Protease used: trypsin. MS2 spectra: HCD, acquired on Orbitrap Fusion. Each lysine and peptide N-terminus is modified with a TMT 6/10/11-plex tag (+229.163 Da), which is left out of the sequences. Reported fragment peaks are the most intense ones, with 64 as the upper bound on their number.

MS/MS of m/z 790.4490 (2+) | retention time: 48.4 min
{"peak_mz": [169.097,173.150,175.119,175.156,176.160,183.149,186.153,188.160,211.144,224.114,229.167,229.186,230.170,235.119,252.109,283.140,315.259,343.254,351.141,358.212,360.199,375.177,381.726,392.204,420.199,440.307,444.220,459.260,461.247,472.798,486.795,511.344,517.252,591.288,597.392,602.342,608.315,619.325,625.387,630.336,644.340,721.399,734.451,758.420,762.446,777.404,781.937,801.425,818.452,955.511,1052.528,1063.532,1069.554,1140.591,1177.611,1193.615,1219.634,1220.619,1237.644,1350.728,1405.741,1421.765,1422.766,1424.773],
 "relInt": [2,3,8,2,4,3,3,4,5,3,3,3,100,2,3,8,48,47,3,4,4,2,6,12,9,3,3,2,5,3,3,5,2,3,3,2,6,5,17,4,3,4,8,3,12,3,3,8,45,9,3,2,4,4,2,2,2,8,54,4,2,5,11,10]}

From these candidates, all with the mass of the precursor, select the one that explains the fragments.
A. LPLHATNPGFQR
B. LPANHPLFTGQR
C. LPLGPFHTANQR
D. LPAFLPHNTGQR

Which one? B, LPANHPLFTGQR.

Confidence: firm
Peak labels:
y1 175.119
y3 360.199
y4 461.247
y5 608.315
y6 721.399
y7 818.452
y8 955.511
y9 1069.554
y10 1140.591
y11 1237.644
y11++ 619.325
b1 343.254
b2 440.307
b3 511.344
b4 625.387
b5 762.446
b7++ 486.795
y4-NH3 444.220
y5-NH3 591.288
y7-NH3 801.425
y9-NH3 1052.528
y11-H2O 1219.634
y11-NH3 1220.619
b9-NH3++ 602.342
a1 315.259
a4 597.392
a5 734.451
precursor-NH3++ 781.937
internal PA 169.097
internal PL-CO 183.149
internal PL 211.144
internal NH-CO 224.114
internal HP 235.119
internal NH 252.109
internal PAN 283.140
internal PLF 358.212
internal PANH 420.199
internal PLFT 459.260
internal PANHP 517.252
internal PANHPL 630.336
internal PLFTGQ 644.340
whole tag 230.170